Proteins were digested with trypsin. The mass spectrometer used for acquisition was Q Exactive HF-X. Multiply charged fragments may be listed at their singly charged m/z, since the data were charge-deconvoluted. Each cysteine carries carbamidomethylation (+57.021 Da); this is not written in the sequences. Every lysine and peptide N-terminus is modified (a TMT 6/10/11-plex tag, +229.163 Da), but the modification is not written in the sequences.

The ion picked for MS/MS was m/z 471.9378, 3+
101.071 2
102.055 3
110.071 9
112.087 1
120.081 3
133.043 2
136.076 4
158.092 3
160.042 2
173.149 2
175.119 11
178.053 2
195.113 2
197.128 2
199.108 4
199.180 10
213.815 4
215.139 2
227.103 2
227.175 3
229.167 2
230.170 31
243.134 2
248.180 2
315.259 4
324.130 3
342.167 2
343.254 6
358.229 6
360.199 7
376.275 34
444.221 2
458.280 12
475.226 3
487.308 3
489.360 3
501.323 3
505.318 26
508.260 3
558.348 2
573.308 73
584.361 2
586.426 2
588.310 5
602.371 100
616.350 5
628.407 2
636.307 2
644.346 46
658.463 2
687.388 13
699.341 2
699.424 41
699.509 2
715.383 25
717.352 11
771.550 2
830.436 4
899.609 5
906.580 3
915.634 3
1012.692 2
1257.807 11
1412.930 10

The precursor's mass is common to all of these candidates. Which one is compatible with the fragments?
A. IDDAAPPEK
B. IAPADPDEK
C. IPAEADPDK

Pick A, IDDAAPPEK.

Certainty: 99%
Matched peaks: 602.371 y3 | 573.308 b3 | 644.346 b4 | 699.424 y4 | 376.275 y1 | 230.170 tag ion | 505.318 y2 | 715.383 b5 | 687.388 a5 | 458.280 b2 | 343.254 b1 | 616.350 a4 | 315.259 a1 | 199.108 PE-CO internal | 487.308 y2-H2O | 102.055 immonium E | 584.361 y3-H2O | 227.103 PE internal | 195.113 PP internal